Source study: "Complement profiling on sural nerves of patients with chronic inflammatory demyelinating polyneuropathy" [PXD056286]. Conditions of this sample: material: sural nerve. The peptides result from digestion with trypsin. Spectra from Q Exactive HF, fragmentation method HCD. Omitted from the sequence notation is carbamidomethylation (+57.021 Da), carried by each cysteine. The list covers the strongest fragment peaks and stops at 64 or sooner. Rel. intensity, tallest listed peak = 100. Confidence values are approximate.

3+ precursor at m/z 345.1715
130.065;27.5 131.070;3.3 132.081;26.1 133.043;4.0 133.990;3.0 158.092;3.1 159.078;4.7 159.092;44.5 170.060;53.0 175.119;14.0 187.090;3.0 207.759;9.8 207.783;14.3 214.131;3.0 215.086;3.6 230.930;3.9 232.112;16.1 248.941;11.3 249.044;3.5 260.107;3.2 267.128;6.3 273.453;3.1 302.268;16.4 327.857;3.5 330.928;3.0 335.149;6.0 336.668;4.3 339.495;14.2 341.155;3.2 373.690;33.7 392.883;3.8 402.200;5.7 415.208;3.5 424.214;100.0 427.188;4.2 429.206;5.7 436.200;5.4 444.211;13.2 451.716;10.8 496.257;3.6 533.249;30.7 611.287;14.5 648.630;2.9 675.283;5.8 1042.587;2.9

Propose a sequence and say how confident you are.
{"WTGRPTCR": 0.99}

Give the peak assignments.
ion	m/z
y1	175.119
y2	335.149
y3	436.200
y4	533.249
y4 2+	267.128
y6 2+	373.690
y7 2+	424.214
y1-NH3	158.092
y5-NH3 2+	336.668
y7-H2O 2+	415.208
prec-NH3 3+	339.495
internal TG	159.078
internal GR	214.131
immonium C(cam)	133.043
immonium W	159.092

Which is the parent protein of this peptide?
Complement factor H (CFH, P08603), residues 1037 to 1044.